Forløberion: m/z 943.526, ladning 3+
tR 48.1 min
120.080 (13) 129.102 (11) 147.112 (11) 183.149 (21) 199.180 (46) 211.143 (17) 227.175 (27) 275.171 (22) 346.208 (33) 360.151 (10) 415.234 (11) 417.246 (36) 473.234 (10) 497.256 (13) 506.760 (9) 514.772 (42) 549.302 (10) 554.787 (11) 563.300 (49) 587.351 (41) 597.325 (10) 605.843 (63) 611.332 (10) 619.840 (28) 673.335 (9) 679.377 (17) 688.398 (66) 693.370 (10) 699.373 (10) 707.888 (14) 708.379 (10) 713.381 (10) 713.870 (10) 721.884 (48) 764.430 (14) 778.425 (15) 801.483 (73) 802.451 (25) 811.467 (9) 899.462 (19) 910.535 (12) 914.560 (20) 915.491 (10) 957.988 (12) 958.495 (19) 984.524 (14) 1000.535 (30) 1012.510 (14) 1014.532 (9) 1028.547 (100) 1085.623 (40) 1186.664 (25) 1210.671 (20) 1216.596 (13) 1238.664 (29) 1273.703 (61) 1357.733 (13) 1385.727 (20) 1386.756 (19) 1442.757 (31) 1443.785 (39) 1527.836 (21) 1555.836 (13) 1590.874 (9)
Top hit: ILESDRK[+57.0215]EPLFGISTGNIITGLAAGAK, medium, 70%
Annotation: [(147.112, "y1+"), (275.171, "y3+"), (346.208, "y4+"), (417.246, "y5+"), (587.351, "y7+"), (688.398, "y8+"), (801.483, "y9+"), (914.560, "y10+"), (1085.623, "y12+"), (1186.664, "y13+"), (1273.703, "y14+"), (1590.874, "y17+"), (227.175, "b2+"), (1028.547, "b8+"), (514.772, "b8++"), (563.300, "b9++"), (1238.664, "b10+"), (619.840, "b10++"), (1385.727, "b11+"), (693.370, "b11++"), (1442.757, "b12+"), (721.884, "b12++"), (1555.836, "b13+"), (778.425, "b13++"), (957.988, "b17++"), (1014.532, "b18++"), (129.102, "y1-H2O+"), (554.787, "b9-NH3++"), (611.332, "b10-NH3++"), (713.381, "b12-NH3++"), (199.180, "a2+"), (1000.535, "a8+"), (1210.671, "a10+"), (183.149, "int. PL-CO"), (211.143, "int. PL"), (360.151, "int. STGN"), (415.234, "int. PLFG"), (120.080, "imm F"), (958.495, "b17++ M+1")]

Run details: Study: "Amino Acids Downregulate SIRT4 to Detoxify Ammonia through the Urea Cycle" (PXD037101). Sample: Mus musculus. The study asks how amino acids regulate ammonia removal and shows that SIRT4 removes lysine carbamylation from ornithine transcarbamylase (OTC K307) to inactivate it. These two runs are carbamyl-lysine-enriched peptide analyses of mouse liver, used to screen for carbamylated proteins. Recorded for this sample: material: liver; extract: carbamyl-lysine peptide immunoenrichment. Proteins were cut into peptides with trypsin. The mass spectrometer used was Orbitrap Fusion Lumos, with HCD as the fragmentation method.